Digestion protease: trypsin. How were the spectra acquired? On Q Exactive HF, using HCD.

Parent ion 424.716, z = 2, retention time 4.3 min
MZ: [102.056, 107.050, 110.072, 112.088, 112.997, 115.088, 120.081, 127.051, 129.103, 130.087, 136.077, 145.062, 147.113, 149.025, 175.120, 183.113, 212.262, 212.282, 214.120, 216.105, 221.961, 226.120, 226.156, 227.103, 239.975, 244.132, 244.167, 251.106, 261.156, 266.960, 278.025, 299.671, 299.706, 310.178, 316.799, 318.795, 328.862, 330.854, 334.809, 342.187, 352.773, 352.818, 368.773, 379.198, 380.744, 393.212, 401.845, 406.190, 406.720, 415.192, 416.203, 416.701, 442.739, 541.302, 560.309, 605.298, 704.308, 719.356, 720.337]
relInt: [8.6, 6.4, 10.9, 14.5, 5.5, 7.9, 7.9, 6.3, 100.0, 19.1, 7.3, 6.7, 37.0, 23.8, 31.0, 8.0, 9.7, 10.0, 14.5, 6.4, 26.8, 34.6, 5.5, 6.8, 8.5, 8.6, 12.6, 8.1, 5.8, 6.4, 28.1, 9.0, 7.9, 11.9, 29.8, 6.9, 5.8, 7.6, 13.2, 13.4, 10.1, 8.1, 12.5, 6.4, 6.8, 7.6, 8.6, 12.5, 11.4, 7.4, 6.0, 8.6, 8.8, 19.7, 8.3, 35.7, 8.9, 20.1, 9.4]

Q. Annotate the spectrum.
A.
147.113 y1 +K
393.212 y3 +M[Oxidation]V
605.298 y5 +PD
720.337 y6 +D
244.132 b2 +KD
129.103 y1-H2O
130.087 y1-NH3
541.302 y5-CH4SO
226.120 b2-H2O
227.103 b2-NH3
416.203 prec-NH3^2+

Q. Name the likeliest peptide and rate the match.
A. KDPDM[Oxidation]VK
Confidence: very likely

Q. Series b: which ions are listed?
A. b2.